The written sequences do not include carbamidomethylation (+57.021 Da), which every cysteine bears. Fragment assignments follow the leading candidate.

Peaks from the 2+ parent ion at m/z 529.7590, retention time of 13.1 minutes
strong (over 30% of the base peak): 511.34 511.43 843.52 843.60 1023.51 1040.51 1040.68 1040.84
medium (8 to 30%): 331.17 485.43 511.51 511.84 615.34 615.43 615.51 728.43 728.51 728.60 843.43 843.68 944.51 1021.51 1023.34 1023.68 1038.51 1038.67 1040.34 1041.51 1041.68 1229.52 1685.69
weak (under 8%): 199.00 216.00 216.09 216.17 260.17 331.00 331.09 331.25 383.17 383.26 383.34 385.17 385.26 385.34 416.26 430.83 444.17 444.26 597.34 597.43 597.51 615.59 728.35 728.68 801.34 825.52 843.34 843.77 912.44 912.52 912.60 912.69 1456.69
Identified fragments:
ion	m/z
y3 +THK	385.26
y5 +TE	615.43
y6 +I	728.51
y7 +D	843.52
y8 +T	944.51
b2 +NT	216.09
b3 +D	331.17
b4 +I	444.26
b8	912.60
y5-H2O	597.43
y7-H2O	825.52
b2-NH3	199.00
a4	416.26
What it could be:
1. NTDITETHK, probability 90%
Precursor error: -0.5 ppm | Intensity explained: 15% | Bond coverage: 6 of 8 | Protein: Dihydrolipoamide acetyltransferase component of pyruvate dehydrogenase complex (pdhC, A0AAE2JT52) | Residues: 231-239 | Order taken from the database: T5-E6, T7-H8

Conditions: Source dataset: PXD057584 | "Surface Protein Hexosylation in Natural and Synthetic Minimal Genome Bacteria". Species in the dataset: Mycoplasmoides genitalium G37 and Mycoplasma mycoides subsp. capri str. GM12. Experimental condition: strain: JCVI-Syn3A; material: membrane-enriched cell fraction; genotype: synthetic minimal genome; medium: SP4 medium with 3 mg/mL maltose; time: stationary phase; extract: trypsin/Lys-C digest, C18 cleanup. Cleaved with trypsin. MS used: LTQ Orbitrap Velos Pro. Fragment tolerance: 0.5 m/z.